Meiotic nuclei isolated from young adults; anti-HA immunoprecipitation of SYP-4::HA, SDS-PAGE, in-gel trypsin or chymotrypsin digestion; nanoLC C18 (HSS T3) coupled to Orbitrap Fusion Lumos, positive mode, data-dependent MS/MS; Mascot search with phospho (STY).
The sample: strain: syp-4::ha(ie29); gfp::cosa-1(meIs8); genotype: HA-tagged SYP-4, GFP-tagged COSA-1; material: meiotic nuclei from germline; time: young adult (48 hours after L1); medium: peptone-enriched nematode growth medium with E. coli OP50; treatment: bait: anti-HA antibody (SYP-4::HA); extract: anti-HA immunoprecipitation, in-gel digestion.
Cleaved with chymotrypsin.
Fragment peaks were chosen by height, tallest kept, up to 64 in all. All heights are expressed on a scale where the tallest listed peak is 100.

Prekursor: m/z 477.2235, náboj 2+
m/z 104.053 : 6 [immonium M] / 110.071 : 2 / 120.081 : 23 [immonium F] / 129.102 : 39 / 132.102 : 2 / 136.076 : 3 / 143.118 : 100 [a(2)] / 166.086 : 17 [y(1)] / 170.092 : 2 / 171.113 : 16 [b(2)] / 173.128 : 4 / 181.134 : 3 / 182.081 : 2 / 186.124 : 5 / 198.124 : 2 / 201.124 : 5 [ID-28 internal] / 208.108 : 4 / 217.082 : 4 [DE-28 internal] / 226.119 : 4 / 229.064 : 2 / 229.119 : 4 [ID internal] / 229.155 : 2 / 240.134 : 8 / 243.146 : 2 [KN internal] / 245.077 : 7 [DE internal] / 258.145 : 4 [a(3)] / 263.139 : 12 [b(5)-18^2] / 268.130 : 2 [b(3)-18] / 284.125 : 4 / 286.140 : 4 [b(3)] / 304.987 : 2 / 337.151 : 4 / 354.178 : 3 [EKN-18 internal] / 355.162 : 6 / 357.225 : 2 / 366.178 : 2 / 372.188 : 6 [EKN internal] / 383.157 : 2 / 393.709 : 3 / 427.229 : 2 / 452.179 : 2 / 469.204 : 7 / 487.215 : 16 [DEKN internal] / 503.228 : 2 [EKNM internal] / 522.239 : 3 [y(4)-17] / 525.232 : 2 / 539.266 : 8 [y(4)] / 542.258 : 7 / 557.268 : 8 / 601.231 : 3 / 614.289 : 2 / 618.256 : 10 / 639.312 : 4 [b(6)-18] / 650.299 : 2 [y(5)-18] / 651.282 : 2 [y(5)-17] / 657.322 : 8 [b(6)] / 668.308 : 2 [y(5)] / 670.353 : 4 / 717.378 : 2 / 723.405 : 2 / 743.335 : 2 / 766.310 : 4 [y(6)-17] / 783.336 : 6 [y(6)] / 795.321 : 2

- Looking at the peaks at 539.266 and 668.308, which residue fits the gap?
  Observed difference: 129.042. Matching residue: glutamate (E). Residue mass: 129.043.

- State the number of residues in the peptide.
  It has 8 residues.

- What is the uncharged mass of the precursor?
  It comes to 952.432 Da, via (m/z − 1.00728) × 2.

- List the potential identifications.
  GIDEKNMF (confidence 99%)

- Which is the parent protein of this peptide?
  Glucose-6-phosphate isomerase (gpi-1, Q7K707), residues 290 to 297.